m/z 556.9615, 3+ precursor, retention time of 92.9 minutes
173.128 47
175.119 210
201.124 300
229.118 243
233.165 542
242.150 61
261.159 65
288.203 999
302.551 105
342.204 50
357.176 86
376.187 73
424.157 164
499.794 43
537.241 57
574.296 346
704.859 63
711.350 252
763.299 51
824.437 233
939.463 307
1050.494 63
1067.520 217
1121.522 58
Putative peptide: FLDILQDLHGNDIR
Est. probability: 0.99
Monoisotopic mass: 1667.8631 Da
Bond coverage: 9 of 13
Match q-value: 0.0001
Source protein: phosphoenolpyruvate carboxylase (KK1_032556, A0A151RTK6)
Species: Cajanus cajan
Observed mass: 1667.863 Da
Order taken from the database: F1-L2, G10-D12
Fragment ions: 175.119 -> y1; 201.124 -> int(LD-28); 229.118 -> int(LD); 233.165 -> a2; 242.150 -> int(LQ); 261.159 -> b2; 288.203 -> y2; 342.204 -> int(LDI); 357.176 -> int(LQD); 376.187 -> b3; 424.157 -> int(HGND); 574.296 -> y5; 704.859 -> y12^2+; 711.350 -> y6; 824.437 -> y7; 939.463 -> y8; 1050.494 -> y9-17; 1067.520 -> y9

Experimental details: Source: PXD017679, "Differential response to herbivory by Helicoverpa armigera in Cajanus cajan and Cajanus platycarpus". Derived from Cajanus cajan. Recorded for this sample: material: leaf. Protein digestion was performed with trypsin. Acquired on Q Exactive HF.